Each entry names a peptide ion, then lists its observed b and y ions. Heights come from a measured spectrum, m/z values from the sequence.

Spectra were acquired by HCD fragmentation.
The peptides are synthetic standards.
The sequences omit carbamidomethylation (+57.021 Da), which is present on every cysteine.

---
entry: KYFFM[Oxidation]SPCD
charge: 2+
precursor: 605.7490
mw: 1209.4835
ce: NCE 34
mz: [134.04, 292.17, 294.08, 367.17, 391.13, 410.69, 439.23, 459.21, 478.16, 586.30, 625.20, 733.34, 772.26, 820.37, 917.42, 1077.45]
intensity: [391, 113, 612, 139, 999, 64, 221, 49, 282, 175, 17, 100, 13, 355, 29, 15]
label: ["y1", "b2", "y2", "b5(2+)", "y3", "b6(2+)", "b3", "b7(2+)", "y4", "b4", "y5", "b5", "y6", "b6", "b7", "b8"]

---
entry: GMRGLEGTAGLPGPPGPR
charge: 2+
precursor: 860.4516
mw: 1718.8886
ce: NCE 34
mz: [175.12, 345.17, 515.28, 523.30, 644.32, 677.37, 766.42, 847.48, 873.42, 918.52, 930.45, 1043.53, 1076.58, 1197.60, 1205.63, 1375.73]
intensity: [631, 299, 151, 212, 465, 999, 297, 262, 306, 233, 334, 743, 965, 488, 584, 543]
label: ["y1", "b3", "b5", "y5", "b6", "y7", "y16(2+)", "y9", "b9", "y10", "b10", "b11", "y12", "b13", "y13", "y15"]

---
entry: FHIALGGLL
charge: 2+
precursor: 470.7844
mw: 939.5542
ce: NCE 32
mz: [132.10, 245.19, 285.13, 398.22, 469.26, 582.34, 639.36, 696.38, 809.47]
intensity: [907, 128, 516, 487, 319, 192, 113, 999, 170]
label: ["y1", "y2", "b2", "b3", "b4", "b5", "b6", "b7", "b8"]

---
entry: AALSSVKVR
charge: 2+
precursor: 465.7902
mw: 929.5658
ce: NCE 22
mz: [143.08, 175.12, 256.17, 274.19, 294.70, 338.21, 343.20, 394.75, 402.28, 430.27, 501.35, 529.30, 588.38, 657.39, 675.41, 756.46, 788.50]
intensity: [149, 84, 178, 49, 23, 317, 107, 999, 132, 330, 127, 15, 354, 44, 750, 39, 252]
label: ["b2", "y1", "b3", "y2", "y5(2+)", "y6(2+)", "b4", "y7(2+)", "y3", "y8(2+)", "y4", "b6", "y5", "b7", "y6", "b8", "y7"]

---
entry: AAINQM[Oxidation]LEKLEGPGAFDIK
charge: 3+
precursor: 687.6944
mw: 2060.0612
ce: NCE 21
mz: [143.08, 147.11, 256.17, 260.20, 370.21, 374.21, 402.72, 508.27, 522.29, 564.81, 587.83, 629.33, 645.30, 652.35, 657.84, 708.89, 747.40, 770.40, 782.41, 804.43, 846.44, 887.43, 903.46, 933.47, 960.00, 1257.65, 1314.67]
intensity: [127, 123, 148, 227, 51, 317, 305, 286, 66, 255, 158, 609, 71, 124, 326, 122, 614, 86, 178, 999, 258, 244, 797, 306, 344, 88, 87]
label: ["b2", "y1", "b3", "y2", "b4", "y7(2+)", "y8(2+)", "b9(2+)", "y4", "b10(2+)", "y11(2+)", "b11(2+)", "b6", "y12(2+)", "b12(2+)", "y13(2+)", "y7", "b15(2+)", "y14(2+)", "y8", "y15(2+)", "b8", "y16(2+)", "y9", "y17(2+)", "b11", "b12"]

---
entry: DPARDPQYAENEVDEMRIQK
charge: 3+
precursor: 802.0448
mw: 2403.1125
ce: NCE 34
mz: [147.11, 213.09, 275.17, 284.12, 388.26, 390.69, 402.72, 440.23, 460.24, 472.22, 507.74, 509.77, 544.36, 555.25, 572.26, 631.31, 675.40, 693.80, 780.36, 804.44, 919.47, 943.43, 1008.94, 1014.46, 1018.53, 1143.51, 1147.58, 1261.62]
intensity: [639, 104, 81, 73, 70, 297, 65, 417, 67, 403, 312, 89, 89, 318, 113, 138, 311, 75, 932, 467, 999, 348, 97, 207, 554, 185, 188, 175]
label: ["y1", "b2", "y2", "b3", "y3", "b7(2+)", "y6(2+)", "b4", "y7(2+)", "b8(2+)", "b9(2+)", "y8(2+)", "y4", "b5", "b10(2+)", "y10(2+)", "y5", "b12(2+)", "b7", "y6", "y7", "b8", "b17(2+)", "b9", "y8", "b10", "y9", "y10"]

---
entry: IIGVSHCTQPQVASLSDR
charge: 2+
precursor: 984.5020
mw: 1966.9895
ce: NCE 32
mz: [175.12, 227.18, 284.20, 377.18, 490.26, 577.29, 607.36, 648.33, 747.40, 749.86, 767.39, 793.37, 871.42, 927.96, 972.51, 996.49, 1100.57, 1201.62, 1361.65, 1498.71, 1585.74, 1793.89]
intensity: [209, 122, 245, 70, 56, 124, 64, 296, 128, 389, 124, 153, 338, 104, 999, 219, 177, 452, 631, 179, 293, 41]
label: ["y1", "b2", "b3", "y3", "y4", "y5", "b6", "y6", "y7", "y13(2+)", "b7", "y14(2+)", "y16(2+)", "y17(2+)", "y9", "b9", "y10", "y11", "y12", "y13", "y14", "b17"]

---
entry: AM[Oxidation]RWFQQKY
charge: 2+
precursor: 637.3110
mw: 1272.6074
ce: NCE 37
mz: [182.08, 219.08, 281.13, 310.18, 354.67, 375.18, 418.70, 438.23, 561.26, 708.33, 836.39, 964.45, 1055.54]
intensity: [520, 120, 128, 999, 121, 580, 148, 78, 463, 759, 880, 401, 90]
label: ["y1", "b2", "b4(2+)", "y2", "b5(2+)", "b3", "b6(2+)", "y3", "b4", "b5", "b6", "b7", "y7"]

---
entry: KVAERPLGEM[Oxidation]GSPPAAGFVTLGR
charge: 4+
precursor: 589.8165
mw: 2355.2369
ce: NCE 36
mz: [175.12, 228.17, 232.14, 273.17, 345.22, 346.71, 376.53, 395.54, 397.75, 424.55, 426.26, 428.25, 446.27, 456.90, 490.78, 494.78, 536.61, 543.31, 545.34, 555.62, 564.30, 584.35, 592.81, 636.32, 684.85, 688.85, 692.41, 733.38, 749.43, 768.90, 794.49, 804.41, 820.47, 832.92, 851.51, 891.50, 906.46, 980.55, 988.56, 1085.61, 1271.64]
intensity: [124, 17, 147, 26, 215, 12, 46, 15, 17, 63, 17, 20, 999, 29, 88, 25, 18, 116, 731, 34, 75, 25, 116, 441, 87, 14, 213, 32, 464, 138, 27, 52, 240, 137, 13, 166, 36, 30, 140, 21, 112]
label: ["y1", "b2", "y2", "y5(2+)", "y3", "y6(2+)", "b10(3+)", "b11(3+)", "b7(2+)", "b12(3+)", "b8(2+)", "b4", "y4", "b13(3+)", "b9(2+)", "y10(2+)", "b16(3+)", "y11(2+)", "y5", "b17(3+)", "b10(2+)", "b5", "b11(2+)", "b12(2+)", "b13(2+)", "y14(2+)", "y6", "b14(2+)", "y7", "b15(2+)", "b7", "b16(2+)", "y8", "b17(2+)", "b8", "y9", "b18(2+)", "b9", "y10", "y11", "b12"]

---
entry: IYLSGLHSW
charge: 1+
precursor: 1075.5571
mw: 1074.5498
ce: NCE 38
mz: [205.10, 277.15, 292.13, 429.19, 534.29, 599.29]
intensity: [143, 999, 362, 763, 263, 102]
label: ["y1", "b2", "y2", "y3", "b5", "y5"]